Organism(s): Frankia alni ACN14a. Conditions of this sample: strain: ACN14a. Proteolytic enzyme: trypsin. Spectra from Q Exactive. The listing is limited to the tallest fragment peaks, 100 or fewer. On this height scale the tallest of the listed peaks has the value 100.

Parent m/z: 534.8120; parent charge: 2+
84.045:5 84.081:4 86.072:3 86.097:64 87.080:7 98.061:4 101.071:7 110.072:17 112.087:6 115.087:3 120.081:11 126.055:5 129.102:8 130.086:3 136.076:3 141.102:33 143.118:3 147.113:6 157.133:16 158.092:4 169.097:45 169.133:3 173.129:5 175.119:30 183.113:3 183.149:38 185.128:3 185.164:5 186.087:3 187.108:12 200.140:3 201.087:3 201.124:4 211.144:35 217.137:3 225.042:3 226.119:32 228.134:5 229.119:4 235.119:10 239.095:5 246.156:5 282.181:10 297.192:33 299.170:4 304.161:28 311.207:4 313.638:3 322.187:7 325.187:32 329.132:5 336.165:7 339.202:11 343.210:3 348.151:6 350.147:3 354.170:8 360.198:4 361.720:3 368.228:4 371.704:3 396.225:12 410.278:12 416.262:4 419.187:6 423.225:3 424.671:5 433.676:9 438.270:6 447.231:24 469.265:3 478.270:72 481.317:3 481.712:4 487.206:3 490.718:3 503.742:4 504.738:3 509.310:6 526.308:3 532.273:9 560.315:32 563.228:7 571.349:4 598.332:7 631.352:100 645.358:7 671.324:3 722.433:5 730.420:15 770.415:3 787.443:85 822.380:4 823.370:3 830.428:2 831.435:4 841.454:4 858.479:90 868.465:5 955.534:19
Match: LPAGVALSNAR (0.99)
Mods: none | Molecular formula: C46H81N15O14 | Monoisotopic mass: 1067.6087 Da | Precursor mass error: +0.7 ppm | Matched intensity: 70% | Bond coverage: 10 of 10 | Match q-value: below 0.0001 | Source protein: D-isomer specific 2-hydroxyacid dehydrogenase (FRAAL1979, Q0RPA4) | Observed mass: 1067.609 Da
What each peak is: 86.097 immonium L/I, 112.087 immonium R-NH3, 141.102 internal PA-CO, 158.092 y1-NH3+, 169.097 internal PA, 173.129 internal LS-CO, 175.119 y1+, 183.113 internal LS-H2O, 183.149 a2+, 186.087 internal NA, 201.124 internal LS, 211.144 b2+, 226.119 internal PAG, 228.134 internal AGV, 246.156 y2+, 282.181 b3+, 299.170 internal AGVA, 311.207 a4+, 325.187 internal PAGV, 339.202 b4+, 360.198 y3+, 396.225 internal PAGVA, 410.278 a5+, 438.270 b5+, 447.231 y4+, 469.265 y10-H2O++, 478.270 y10++, 481.317 a6+, 509.310 b6+, 560.315 y5+, 631.352 y6+, 730.420 y7+, 770.415 y8-NH3+, 787.443 y8+, 841.454 y9-NH3+, 858.479 y9+, 955.534 y10+
Looks chimeric with: AIHPHDVGQLLDER (3+, m/z 533.95): 185.128 b2+, 304.161 y2+, 322.187 b3+, 419.187 y3+, 532.273 y4+, 645.358 y5+, 671.324 b6+